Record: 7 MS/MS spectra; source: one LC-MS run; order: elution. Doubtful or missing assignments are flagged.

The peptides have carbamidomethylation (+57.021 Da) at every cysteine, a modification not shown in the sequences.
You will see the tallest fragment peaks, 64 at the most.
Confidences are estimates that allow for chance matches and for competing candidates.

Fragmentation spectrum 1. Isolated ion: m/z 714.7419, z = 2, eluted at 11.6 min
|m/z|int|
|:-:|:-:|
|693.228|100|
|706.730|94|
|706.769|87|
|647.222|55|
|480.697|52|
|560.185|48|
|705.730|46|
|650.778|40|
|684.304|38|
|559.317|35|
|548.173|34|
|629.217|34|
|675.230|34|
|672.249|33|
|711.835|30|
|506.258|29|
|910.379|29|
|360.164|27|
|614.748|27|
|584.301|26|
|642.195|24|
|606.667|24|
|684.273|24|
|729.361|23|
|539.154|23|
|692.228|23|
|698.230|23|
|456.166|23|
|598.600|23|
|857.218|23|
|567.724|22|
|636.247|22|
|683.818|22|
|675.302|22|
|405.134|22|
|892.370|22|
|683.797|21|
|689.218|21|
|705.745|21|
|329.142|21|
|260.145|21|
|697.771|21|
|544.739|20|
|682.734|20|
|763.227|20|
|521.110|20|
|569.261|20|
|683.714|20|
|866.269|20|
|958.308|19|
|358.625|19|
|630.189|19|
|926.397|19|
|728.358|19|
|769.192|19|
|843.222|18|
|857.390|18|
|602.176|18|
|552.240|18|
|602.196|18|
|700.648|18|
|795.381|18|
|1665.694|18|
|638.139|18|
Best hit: no peptide assigned

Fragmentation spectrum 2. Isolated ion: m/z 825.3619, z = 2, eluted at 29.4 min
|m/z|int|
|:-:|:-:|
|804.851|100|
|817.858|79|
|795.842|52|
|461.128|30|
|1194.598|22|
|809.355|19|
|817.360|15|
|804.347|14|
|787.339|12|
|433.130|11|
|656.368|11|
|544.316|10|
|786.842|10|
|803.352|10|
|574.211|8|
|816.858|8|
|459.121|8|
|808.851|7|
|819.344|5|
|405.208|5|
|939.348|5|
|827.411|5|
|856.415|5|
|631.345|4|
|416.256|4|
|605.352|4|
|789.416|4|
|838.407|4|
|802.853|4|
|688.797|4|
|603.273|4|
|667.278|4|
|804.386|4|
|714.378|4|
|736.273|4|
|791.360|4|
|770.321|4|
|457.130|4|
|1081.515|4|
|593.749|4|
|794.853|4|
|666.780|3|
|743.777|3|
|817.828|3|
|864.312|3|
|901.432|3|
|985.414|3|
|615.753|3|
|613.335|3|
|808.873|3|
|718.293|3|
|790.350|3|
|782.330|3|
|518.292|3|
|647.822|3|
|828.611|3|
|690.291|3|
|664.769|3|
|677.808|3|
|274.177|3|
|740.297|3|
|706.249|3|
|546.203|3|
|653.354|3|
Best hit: no confident match

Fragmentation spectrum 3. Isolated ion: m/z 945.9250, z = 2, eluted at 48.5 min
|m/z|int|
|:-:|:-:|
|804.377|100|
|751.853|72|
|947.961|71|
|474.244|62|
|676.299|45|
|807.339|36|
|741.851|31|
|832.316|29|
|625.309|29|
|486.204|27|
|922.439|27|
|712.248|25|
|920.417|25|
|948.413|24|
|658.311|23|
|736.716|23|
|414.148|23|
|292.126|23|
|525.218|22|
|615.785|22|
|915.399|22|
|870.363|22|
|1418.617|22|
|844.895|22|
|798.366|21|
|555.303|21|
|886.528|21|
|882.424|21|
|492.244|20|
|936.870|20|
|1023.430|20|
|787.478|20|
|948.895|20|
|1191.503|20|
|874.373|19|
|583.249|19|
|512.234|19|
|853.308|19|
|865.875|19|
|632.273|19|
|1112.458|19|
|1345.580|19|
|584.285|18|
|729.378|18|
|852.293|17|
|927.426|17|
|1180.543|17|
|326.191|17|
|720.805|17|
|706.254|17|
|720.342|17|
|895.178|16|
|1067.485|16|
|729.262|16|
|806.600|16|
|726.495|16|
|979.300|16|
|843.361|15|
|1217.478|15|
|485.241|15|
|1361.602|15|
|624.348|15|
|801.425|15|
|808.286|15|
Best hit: unidentified

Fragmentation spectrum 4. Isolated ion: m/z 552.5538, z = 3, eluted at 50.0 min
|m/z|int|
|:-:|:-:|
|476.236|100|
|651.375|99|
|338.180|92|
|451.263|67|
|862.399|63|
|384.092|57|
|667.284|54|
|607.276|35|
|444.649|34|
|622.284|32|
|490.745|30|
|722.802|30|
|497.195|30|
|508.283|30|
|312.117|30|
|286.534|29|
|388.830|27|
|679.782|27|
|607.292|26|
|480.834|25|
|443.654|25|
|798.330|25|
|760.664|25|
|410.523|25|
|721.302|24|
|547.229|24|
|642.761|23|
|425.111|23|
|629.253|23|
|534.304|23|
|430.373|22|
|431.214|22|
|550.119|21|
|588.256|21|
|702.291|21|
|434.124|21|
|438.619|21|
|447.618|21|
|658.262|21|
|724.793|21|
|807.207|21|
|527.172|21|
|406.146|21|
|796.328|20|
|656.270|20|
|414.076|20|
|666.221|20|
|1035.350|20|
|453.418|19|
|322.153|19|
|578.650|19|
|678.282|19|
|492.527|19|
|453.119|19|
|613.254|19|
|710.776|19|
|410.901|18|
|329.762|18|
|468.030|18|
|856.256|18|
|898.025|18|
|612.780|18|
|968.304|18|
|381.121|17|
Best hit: none found

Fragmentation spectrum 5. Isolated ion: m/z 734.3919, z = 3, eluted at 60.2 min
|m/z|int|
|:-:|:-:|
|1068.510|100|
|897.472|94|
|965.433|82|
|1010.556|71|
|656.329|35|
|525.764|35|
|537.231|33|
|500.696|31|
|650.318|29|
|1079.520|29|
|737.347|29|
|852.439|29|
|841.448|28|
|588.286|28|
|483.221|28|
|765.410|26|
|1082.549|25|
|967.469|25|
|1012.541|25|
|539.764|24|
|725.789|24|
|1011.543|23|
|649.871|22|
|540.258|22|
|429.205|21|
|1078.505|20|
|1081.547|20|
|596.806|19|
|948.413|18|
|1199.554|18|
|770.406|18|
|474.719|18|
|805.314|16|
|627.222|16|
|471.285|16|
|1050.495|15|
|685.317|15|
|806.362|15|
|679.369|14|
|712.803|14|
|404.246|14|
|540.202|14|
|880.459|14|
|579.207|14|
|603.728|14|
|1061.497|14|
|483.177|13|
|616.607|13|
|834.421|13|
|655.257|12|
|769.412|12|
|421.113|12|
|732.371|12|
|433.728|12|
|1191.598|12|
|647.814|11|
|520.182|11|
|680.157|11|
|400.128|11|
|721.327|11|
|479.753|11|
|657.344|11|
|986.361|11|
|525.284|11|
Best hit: no reliable match

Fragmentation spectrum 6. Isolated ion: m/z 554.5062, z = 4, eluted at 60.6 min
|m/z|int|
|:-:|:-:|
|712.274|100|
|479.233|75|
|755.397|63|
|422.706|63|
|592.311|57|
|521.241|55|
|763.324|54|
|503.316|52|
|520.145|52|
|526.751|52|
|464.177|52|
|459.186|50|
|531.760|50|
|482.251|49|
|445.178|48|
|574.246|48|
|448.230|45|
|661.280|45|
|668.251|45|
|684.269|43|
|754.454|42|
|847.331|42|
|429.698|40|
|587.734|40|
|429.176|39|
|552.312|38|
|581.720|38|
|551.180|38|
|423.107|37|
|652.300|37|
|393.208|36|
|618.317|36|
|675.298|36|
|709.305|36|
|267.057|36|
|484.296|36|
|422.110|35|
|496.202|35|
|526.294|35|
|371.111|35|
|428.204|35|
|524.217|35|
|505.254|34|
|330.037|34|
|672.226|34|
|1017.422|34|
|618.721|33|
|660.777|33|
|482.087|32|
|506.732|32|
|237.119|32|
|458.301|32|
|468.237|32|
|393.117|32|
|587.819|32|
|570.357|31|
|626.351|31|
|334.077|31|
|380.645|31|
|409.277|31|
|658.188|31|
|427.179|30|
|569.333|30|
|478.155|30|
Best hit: unknown

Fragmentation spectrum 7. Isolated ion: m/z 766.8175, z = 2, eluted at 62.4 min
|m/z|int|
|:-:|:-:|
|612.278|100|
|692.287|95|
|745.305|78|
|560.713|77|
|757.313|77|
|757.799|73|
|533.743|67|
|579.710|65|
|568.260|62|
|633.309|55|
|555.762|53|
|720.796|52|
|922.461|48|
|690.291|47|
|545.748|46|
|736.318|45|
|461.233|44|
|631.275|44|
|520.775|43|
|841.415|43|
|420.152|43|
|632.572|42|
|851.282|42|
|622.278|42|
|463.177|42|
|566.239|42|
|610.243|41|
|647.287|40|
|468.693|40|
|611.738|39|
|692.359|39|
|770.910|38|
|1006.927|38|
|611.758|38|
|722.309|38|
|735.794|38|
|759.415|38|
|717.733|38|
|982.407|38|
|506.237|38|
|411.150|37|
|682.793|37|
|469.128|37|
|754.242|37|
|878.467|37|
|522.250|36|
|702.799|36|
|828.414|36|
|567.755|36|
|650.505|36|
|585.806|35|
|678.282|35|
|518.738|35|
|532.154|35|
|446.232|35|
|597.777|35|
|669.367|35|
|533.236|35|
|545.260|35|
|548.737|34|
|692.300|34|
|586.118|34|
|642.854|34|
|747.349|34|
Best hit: no peptide assigned

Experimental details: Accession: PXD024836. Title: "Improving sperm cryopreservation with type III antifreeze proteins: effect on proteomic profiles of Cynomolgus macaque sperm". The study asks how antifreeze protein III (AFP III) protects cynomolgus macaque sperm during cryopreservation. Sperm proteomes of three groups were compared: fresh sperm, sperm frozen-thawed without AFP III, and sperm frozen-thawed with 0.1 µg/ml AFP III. The sample: organism: Macaca fascicularis; material: sperm. Proteolytic enzyme: trypsin. Measurements were performed with timsTOF Pro as the instrument.